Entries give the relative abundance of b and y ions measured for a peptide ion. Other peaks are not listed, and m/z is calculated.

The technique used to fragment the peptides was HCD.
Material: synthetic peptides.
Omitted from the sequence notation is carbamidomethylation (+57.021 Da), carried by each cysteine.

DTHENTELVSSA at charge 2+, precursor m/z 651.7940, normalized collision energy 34
177.087(579) "y2"
264.119(270) "y3"
349.641(30) "b6^2"
354.141(150) "b3"
414.162(80) "b7^2"
470.704(40) "b8^2"
483.183(270) "b4"
563.754(30) "b10^2"
597.226(190) "b5"
698.274(240) "b6"
827.317(999) "b7"
940.401(799) "b8"
1039.469(130) "b9"
1126.501(20) "b10"

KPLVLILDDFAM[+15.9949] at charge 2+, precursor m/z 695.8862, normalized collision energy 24
166.053(999) "y1"
237.090(599) "y2"
384.159(130) "y3"
438.307(120) "b4"
499.186(70) "y4"
551.392(190) "b5"
613.363(60) "b11^2"
614.213(70) "y5"
664.476(210) "b6"
727.297(160) "y6"
777.560(110) "b7"
840.381(110) "y7"
892.587(90) "b8"
953.465(70) "y8"
1007.614(150) "b9"
1154.682(310) "b10"
1225.719(549) "b11"

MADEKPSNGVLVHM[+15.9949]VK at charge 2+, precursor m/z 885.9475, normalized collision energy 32
147.113(51) "y1"
203.085(218) "b2"
246.181(38) "y2"
318.112(730) "b3"
393.217(205) "y3"
447.154(500) "b4"
530.276(371) "y4"
575.249(115) "b5"
598.826(141) "y11^2"
629.344(128) "y5"
662.874(115) "y12^2"
672.302(64) "b6"
689.843(154) "b13^2"
727.395(51) "y13^2"
742.428(141) "y6"
763.361(154) "b14^2"
784.909(26) "y14^2"
812.895(51) "b15^2"
820.427(38) "y15^2"
841.496(38) "y7"
898.518(90) "y8"
1012.561(51) "y9"
1029.467(51) "b10"
1099.593(64) "y10"
1142.551(90) "b11"
1196.646(999) "y11"
1241.620(102) "b12"
1324.741(38) "y12"
1378.678(77) "b13"
1453.783(26) "y13"

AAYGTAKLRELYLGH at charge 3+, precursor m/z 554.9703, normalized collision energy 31
143.081(344) "b2"
156.077(945) "y1"
213.098(494) "y2"
306.145(54) "b3"
326.182(161) "y3"
363.166(32) "b4"
444.240(21) "y7^2"
464.214(11) "b5"
466.769(11) "b9^2"
489.246(86) "y4"
500.782(54) "y8^2"
531.291(387) "b10^2"
564.830(118) "y9^2"
587.833(21) "b11^2"
600.348(204) "y10^2"
602.330(32) "y5"
650.872(204) "y11^2"
669.364(32) "b12^2"
679.383(999) "y12^2"
725.906(11) "b13^2"
731.372(21) "y6"
754.417(43) "b14^2"
760.915(805) "y13^2"
796.433(129) "y14^2"
887.473(21) "y7"
1000.557(32) "y8"
1128.652(11) "y9"